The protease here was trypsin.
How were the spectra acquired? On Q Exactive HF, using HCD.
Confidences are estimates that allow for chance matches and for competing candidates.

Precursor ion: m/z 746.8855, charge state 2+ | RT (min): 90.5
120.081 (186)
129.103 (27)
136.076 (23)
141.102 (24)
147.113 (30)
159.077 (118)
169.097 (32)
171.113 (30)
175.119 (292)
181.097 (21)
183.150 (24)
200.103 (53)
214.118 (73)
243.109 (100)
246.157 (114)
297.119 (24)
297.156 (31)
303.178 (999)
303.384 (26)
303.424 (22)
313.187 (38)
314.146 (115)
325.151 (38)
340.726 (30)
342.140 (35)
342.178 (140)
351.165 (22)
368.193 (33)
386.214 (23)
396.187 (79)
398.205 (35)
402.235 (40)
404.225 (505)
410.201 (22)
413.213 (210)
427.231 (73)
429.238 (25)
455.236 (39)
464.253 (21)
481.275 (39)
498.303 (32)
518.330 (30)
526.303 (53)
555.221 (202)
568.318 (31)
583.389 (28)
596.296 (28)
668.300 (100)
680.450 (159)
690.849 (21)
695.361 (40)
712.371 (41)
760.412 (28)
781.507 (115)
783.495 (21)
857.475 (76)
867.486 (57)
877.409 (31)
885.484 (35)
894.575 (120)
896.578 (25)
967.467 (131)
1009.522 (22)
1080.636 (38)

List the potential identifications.
VNQAIWLLC(triox)TGAR
How sure: 0.90

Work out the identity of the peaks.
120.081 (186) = ?
129.103 (27) = ?
136.076 (23) = ?
141.102 (24) = ?
147.113 (30) = ?
159.077 (118) = int. TG
169.097 (32) = ?
171.113 (30) = ?
175.119 (292) = y1
181.097 (21) = ?
183.150 (24) = ?
200.103 (53) = int. QA
214.118 (73) = b2
243.109 (100) = int. NQ
246.157 (114) = y2
297.119 (24) = ?
297.156 (31) = ?
303.178 (999) = y3
303.384 (26) = ?
303.424 (22) = ?
313.187 (38) = int. QAI
314.146 (115) = int. NQA
325.151 (38) = b3-NH3
340.726 (30) = ?
342.140 (35) = ?
342.178 (140) = b3
351.165 (22) = ?
368.193 (33) = ?
386.214 (23) = y4-H2O
396.187 (79) = b4-NH3
398.205 (35) = ?
402.235 (40) = ?
404.225 (505) = y4
410.201 (22) = ?
413.213 (210) = b4
427.231 (73) = int. NQAI
429.238 (25) = ?
455.236 (39) = ?
464.253 (21) = ?
481.275 (39) = ?
498.303 (32) = a5
518.330 (30) = ?
526.303 (53) = b5
555.221 (202) = y5
568.318 (31) = ?
583.389 (28) = ?
596.296 (28) = ?
668.300 (100) = y6
680.450 (159) = ?
690.849 (21) = ?
695.361 (40) = ?
712.371 (41) = b6
760.412 (28) = ?
781.507 (115) = ?
783.495 (21) = ?
857.475 (76) = ?
867.486 (57) = ?
877.409 (31) = ?
885.484 (35) = ?
894.575 (120) = ?
896.578 (25) = ?
967.467 (131) = y8
1009.522 (22) = ?
1080.636 (38) = ?

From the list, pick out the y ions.
y1, y2, y3, y4, y5, y6 and y8.

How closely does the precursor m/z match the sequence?
The computed m/z is 746.8825; the error is therefore +4.0 ppm.

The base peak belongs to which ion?
The ion at m/z 303.178 is y3, corresponding to the last 3 residues (GAR), charge 1+.

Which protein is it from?
Small ribosomal subunit protein uS7 (RPS5, P46782), residues 147 to 159.